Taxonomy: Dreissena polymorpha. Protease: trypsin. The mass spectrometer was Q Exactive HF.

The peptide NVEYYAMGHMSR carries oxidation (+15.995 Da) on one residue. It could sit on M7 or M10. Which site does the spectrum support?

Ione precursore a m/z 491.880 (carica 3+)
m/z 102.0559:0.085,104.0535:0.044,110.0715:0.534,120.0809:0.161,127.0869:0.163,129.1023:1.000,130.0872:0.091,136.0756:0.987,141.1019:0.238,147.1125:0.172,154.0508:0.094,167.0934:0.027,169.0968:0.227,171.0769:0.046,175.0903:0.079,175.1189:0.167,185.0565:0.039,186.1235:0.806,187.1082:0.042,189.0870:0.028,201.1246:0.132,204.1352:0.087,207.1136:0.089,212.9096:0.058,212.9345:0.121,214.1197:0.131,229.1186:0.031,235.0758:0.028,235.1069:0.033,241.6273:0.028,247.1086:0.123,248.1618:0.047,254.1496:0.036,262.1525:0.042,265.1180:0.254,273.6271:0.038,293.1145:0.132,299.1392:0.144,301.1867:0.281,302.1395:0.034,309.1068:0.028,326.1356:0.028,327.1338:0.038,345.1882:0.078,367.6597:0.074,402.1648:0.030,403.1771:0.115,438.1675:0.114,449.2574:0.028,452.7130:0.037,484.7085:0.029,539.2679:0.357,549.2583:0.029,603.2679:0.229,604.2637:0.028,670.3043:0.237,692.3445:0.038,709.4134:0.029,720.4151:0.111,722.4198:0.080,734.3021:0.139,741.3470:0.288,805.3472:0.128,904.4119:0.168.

Compatible with y4++ at 273.6271, y5++ at 302.1395 and y5 at 603.2679: M10. Not compatible: M7. The site turns out to be M10: NVEYYAMGHM(ox)SR.

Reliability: 99%
Explained peaks: 102.0559 immonium E; 104.0535 immonium M; 110.0715 immonium H; 136.0756 immonium Y; 175.1189 y1; 186.1235 a2; 201.1246 internal VE-CO; 207.1136 internal YA-CO; 214.1197 b2; 229.1186 internal VE; 235.0758 internal M(ox)S; 235.1069 internal YA; 241.6273 y4-CH4SO++; 262.1525 y2; 265.1180 y4-NH3++; 273.6271 y4++; 293.1145 internal EY; 299.1392 internal YY-CO; 302.1395 y5++; 326.1356 b3-NH3; 327.1338 internal YY; 345.1882 y3-CH4SO; 367.6597 y6++; 403.1771 y7++; 452.7130 y8-CH4SO++; 484.7085 y8++; 539.2679 y5-CH4SO; 603.2679 y5; 734.3021 y6; 741.3470 y7-CH4SO; 805.3472 y7; 904.4119 y8-CH4SO